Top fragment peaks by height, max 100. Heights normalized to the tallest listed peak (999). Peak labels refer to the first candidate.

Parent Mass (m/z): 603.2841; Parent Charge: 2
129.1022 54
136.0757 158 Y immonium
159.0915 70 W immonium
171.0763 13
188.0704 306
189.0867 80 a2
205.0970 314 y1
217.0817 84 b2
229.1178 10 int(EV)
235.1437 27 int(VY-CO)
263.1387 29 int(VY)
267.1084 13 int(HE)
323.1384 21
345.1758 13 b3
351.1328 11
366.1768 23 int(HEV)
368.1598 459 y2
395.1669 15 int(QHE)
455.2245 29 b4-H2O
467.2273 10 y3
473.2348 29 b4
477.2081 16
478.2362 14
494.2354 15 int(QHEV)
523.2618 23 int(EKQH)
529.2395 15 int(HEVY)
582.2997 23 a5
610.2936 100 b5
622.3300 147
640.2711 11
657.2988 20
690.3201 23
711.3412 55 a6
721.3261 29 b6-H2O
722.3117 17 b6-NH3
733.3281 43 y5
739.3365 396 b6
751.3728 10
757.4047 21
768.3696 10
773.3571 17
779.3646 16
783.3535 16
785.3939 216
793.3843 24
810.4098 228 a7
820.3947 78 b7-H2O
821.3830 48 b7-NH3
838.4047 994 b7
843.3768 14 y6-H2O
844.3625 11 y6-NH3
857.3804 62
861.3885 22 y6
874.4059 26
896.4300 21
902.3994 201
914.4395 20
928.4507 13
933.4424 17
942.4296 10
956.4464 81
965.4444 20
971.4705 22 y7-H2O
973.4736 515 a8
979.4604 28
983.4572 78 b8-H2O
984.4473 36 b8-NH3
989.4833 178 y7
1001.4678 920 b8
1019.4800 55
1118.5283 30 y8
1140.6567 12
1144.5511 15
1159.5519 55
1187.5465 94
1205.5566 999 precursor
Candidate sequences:
1. SEKQHEVYW	secure
Precursor error: +2.0 ppm
Matched intensity: 79%
Backbone bonds with an ion: 8 of 8
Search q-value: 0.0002
Residues the ladder does not order: none

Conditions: The sample was sourced from Homo sapiens. The peptides were not produced by a protease digestion step. Analysis was carried out on Orbitrap Fusion Lumos.